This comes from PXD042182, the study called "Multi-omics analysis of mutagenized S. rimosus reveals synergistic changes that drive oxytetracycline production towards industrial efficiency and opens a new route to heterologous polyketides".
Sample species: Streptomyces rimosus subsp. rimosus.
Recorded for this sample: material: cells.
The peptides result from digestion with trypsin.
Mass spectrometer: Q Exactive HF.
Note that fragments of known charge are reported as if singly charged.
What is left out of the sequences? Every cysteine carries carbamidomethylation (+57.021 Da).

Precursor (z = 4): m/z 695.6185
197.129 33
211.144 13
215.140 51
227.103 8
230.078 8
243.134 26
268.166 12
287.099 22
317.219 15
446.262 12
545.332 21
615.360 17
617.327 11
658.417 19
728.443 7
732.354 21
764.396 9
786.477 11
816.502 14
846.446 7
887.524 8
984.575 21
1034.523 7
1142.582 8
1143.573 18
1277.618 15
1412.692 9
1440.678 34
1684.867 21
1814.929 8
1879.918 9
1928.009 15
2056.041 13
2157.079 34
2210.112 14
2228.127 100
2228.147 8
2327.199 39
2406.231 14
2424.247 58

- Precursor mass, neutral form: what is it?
  In daltons, 2778.445, from (m/z − 1.00728) × 4.

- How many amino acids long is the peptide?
  Residue count: 24.

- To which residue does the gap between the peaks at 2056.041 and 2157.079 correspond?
  Gap of 101.038 observed, consistent with residue mass 101.048 for threonine (T).

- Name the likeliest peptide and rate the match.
  EILPVATELEHRDEYPTQIVEGLK (99%)

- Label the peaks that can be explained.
  y3 +GLK (317.219); y4 +E (446.262); y5 +V (545.332); y6 +I (658.417); y7 +Q (786.477); y8 +T (887.524); y9 +P (984.575); y14 (1684.867); y17 +ELE (2056.041); y18 +T (2157.079); y19 +A (2228.127); y20 +V (2327.199); y21 +P (2424.247); y22+++ +L (846.446); b2 +EI (243.134); y19-H2O (2210.112); y21-H2O (2406.231); a2 (215.140); int PV (197.129); int LP (211.144); int PVA (268.166)

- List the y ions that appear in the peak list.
  y3, y4, y5, y6, y7, y8, y9, y14, y17, y18, y19, y20, y21 and y22.